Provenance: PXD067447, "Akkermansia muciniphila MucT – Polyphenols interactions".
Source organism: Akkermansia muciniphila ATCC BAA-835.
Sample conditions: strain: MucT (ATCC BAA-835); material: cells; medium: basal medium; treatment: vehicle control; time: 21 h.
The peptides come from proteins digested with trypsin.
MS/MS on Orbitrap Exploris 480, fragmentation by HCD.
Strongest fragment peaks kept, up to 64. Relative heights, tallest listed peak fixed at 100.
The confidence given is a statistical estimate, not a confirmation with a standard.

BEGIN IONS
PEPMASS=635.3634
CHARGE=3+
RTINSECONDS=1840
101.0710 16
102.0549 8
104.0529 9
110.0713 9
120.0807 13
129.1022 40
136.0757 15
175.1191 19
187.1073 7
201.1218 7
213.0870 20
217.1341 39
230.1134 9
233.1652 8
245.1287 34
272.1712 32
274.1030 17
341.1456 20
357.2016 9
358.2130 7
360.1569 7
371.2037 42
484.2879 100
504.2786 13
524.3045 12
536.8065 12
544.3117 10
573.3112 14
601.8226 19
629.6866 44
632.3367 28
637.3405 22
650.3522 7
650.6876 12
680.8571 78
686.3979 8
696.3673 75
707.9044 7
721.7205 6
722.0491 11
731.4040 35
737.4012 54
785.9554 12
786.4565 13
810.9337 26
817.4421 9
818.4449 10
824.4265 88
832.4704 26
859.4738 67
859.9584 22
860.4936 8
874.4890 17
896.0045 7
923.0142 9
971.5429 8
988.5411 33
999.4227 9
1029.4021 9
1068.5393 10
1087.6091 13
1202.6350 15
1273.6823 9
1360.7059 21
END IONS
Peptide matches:
#1 RIGYPVMVRPSFVLGGR [90%]
Formula: C87H142N26O20S; Theoretical neutral mass: 1903.0614 Da; Precursor mass error: +3.6 ppm; Intensity explained: 22%; Bonds covered: 6 of 16; Neutral mass: 1903.068 Da; Order not fixed by the main ion series: I2-Y4, P5-V6, V8-R9, P10-G16
Peaks accounted for: {"imm M": 104.0529, "imm F": 120.0807, "imm Y": 136.0757, "y1": 175.1191, "y5-NH3": 484.2879, "b9²⁺": 536.8065, "internal PSFVL": 544.3117, "precursor-NH3³⁺": 629.6866, "b6": 686.3979, "y13²⁺": 707.9044, "b7": 817.4421, "b7+i": 818.4449, "y8": 832.4704, "y16²⁺": 874.4890, "y9-NH3": 971.5429}
Probably co-isolated: RVDIPDQPFISADVEKVQTVER/4 at m/z 636.09, with b3 371.2037, y4 504.2786, y5 632.3367, b6 696.3673, y6 731.4040, b7 824.4265, y8 988.5411, y9 1087.6091, y10 1202.6350, y11 1273.6823, y12 1360.7059